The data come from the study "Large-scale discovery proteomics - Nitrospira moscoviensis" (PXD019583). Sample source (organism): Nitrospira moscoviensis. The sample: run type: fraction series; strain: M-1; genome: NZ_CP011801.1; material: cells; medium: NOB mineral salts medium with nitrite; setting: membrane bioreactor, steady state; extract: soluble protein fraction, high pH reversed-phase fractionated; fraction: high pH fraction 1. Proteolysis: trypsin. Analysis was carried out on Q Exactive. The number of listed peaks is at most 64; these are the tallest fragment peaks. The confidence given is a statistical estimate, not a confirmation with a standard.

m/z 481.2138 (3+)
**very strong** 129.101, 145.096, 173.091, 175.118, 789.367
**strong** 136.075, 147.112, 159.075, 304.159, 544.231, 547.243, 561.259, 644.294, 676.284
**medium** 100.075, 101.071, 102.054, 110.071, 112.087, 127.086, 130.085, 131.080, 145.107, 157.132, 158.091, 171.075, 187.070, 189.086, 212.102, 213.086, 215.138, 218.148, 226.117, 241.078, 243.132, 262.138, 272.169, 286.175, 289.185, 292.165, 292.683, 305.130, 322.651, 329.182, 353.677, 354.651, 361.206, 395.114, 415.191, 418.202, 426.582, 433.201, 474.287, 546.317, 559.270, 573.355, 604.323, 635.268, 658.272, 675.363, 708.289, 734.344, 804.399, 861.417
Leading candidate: YKGNN(+0.98)GVM(+15.99)QEER
Chance of being right: 80%
Also possible: YKGN(+0.98)NGVM(+15.99)QEER (15%)
These differ only in where the modification sits.
Precursor neutral mass: 1440.620 Da
Matched peaks, taking the likeliest candidate: Q immonium = 101.071, E immonium = 102.054, R-NH3 immonium = 112.087, Y immonium = 136.075, y1-NH3 = 158.091, y1 = 175.118, b2 = 292.165, y2 = 304.159, y5-CH4SO++ = 322.651, y5++ = 354.651, y3-H2O = 415.191, y3 = 433.201, y4-NH3 = 544.231, y4 = 561.259, b6 = 635.268, y5-CH4SO = 644.294, y5 = 708.289, b7 = 734.344